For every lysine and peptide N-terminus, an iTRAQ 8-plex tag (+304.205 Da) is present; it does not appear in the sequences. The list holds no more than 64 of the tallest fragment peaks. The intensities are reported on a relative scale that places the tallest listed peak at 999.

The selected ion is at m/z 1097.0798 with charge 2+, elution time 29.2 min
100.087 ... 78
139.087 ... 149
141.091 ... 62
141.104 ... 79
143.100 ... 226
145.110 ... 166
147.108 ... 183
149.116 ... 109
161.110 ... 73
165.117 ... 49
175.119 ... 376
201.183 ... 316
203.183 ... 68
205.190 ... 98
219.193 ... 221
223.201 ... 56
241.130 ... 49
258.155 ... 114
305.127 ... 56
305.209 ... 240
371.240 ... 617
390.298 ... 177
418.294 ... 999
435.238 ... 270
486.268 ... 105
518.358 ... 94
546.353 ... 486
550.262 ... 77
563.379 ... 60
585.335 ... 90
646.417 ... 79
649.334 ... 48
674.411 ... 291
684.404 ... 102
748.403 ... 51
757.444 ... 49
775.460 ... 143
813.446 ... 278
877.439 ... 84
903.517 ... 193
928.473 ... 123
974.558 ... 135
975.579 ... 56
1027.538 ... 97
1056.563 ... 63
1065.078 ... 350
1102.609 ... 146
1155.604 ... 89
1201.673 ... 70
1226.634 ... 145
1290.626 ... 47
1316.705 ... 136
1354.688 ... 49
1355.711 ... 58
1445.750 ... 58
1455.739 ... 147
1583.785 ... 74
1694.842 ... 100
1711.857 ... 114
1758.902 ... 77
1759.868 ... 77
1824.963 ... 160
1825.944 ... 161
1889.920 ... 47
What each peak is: {"175.119": "y1", "435.238": "y3", "550.262": "y4", "649.334": "y5", "748.403": "y6", "877.439": "y7", "1290.626": "y11", "418.294": "b1", "546.353": "b2", "674.411": "b3", "775.460": "b4", "903.517": "b5", "974.558": "b6", "1102.609": "b7", "1201.673": "b8", "1316.705": "b9", "1445.750": "b10", "1758.902": "b13", "258.155": "y2-CH4SO", "305.127": "y2-NH3", "371.240": "y3-CH4SO", "486.268": "y4-CH4SO", "585.335": "y5-CH4SO", "684.404": "y6-CH4SO", "813.446": "y7-CH4SO", "928.473": "y8-CH4SO", "1027.538": "y9-CH4SO", "1226.634": "y11-CH4SO", "1354.688": "y12-CH4SO", "1455.739": "y13-CH4SO", "1583.785": "y14-CH4SO", "1711.857": "y15-CH4SO", "757.444": "b4-H2O", "390.298": "a1", "518.358": "a2", "646.417": "a3", "1065.078": "prec-CH4SO++", "305.209": "whole tag"}
Peptide: LQQTQAQVDEVVDIM[+15.9949]R
Probability correct: 99%
Modified residues: oxidation on M15
Formula: C85[13C]7H157N26[15N]O32S
Precursor mass error: +1.7 ppm
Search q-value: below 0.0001
Observed mass: 2192.145 Da
Residues whose order the peaks leave open: I14-M15

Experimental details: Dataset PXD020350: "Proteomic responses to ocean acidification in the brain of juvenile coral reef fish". Taxon: Acanthochromis polyacanthus. The proteins underwent trypsin digestion. Data acquired on Q Exactive HF.